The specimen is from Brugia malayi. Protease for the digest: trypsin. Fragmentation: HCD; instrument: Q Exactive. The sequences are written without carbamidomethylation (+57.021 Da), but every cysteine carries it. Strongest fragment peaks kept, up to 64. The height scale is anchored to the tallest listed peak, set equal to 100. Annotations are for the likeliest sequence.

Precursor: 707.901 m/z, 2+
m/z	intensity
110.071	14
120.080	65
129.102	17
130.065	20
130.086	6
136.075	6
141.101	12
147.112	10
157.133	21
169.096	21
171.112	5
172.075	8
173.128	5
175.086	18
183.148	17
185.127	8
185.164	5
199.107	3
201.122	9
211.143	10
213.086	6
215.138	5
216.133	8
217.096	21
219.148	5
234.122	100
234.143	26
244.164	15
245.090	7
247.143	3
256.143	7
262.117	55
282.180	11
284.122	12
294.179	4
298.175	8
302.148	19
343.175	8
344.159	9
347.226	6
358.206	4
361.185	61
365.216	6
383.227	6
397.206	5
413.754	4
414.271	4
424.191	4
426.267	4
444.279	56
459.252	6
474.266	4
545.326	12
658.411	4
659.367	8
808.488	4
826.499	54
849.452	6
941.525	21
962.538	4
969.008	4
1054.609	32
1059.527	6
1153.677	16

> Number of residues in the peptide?
It has 13 residues.

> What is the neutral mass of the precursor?
Using (m/z − 1.00728) × 2, the mass is 1413.787 Da.

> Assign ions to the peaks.
m/z 147.112: y(1) +K
m/z 234.143: y(2) +S
m/z 347.226: y(3) +L
m/z 444.279: y(4) +P
m/z 545.326: y(5) +T
m/z 658.411: y(6) +L
m/z 826.499: y(8) +PA
m/z 413.754: y(8)++
m/z 941.525: y(9) +D
m/z 1054.609: y(10) +L
m/z 1153.677: y(11) +V
m/z 262.117: b(2) +NF
m/z 361.185: b(3) +V
m/z 474.266: b(4) +L
m/z 129.102: y(1)-H2O
m/z 130.086: y(1)-NH3
m/z 216.133: y(2)-H2O
m/z 426.267: y(4)-H2O
m/z 808.488: y(8)-H2O
m/z 245.090: b(2)-NH3
m/z 343.175: b(3)-H2O
m/z 344.159: b(3)-NH3
m/z 234.122: a(2)
m/z 141.101: internal PA-CO
m/z 169.096: internal PA
m/z 171.112: internal TP-CO
m/z 173.128: internal LS-CO
m/z 183.148: internal PL-CO
m/z 199.107: internal TP
m/z 201.122: internal LS
m/z 211.143: internal PL
m/z 213.086: internal DP
m/z 215.138: internal LT
m/z 219.148: internal FV-CO
m/z 247.143: internal FV
m/z 282.180: internal PAL
m/z 284.122: internal DPA
m/z 298.175: internal PLS
m/z 383.227: internal PALT
m/z 397.206: internal LDPA
m/z 120.080: imm. F

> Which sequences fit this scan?
NFVLDPALTPLSK
Chance of being right: 0.99
Likely also present: ALANTHIQIVGDDLTVTNPK, 3+, precursor 707.38. Ions: b(2) 185.127, y(2) 244.164, y(3) 358.206, y(4) 459.252, y(6) 659.367, b(8) 849.452, b(9) 962.538, y(10) 1059.527